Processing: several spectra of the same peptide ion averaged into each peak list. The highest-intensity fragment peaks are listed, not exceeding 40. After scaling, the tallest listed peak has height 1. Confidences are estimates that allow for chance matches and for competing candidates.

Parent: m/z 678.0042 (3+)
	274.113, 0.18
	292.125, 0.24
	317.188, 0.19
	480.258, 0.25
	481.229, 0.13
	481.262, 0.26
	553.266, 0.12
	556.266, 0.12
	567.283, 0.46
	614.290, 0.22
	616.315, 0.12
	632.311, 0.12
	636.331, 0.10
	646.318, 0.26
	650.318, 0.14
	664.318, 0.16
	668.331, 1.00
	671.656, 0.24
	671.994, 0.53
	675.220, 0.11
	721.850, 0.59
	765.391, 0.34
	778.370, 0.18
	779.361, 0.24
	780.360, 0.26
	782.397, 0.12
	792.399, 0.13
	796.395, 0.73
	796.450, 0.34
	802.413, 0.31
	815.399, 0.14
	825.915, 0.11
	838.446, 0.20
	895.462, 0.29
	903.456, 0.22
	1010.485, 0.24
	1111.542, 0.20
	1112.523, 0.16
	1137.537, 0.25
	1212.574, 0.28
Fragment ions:
b3-H2O	274.11
b3	292.13
y3	317.19
y4	480.26
y10^2+	556.27
y5	567.28
a7	636.33
b7-H2O	646.32
y6-H2O	650.32
b7	664.32
y6	668.33
parent-H2O^3+	671.99
y7-H2O	778.37
y7-NH3	779.36
y7	796.40
b9-H2O	802.41
y8	895.46
b10-H2O	903.46
y9	1010.49
y10	1111.54
b12	1137.54
y11	1212.57
Match: GFSLTGTGVTTDVQTSYAAR (99%)
Mods: none; Theoretical neutral mass: 2030.9909 Da; Order not shown by the fragments: G1-S3, L4-T7, G8-V9, A18-R20

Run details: Species: Zea mays. Fragmented by CID.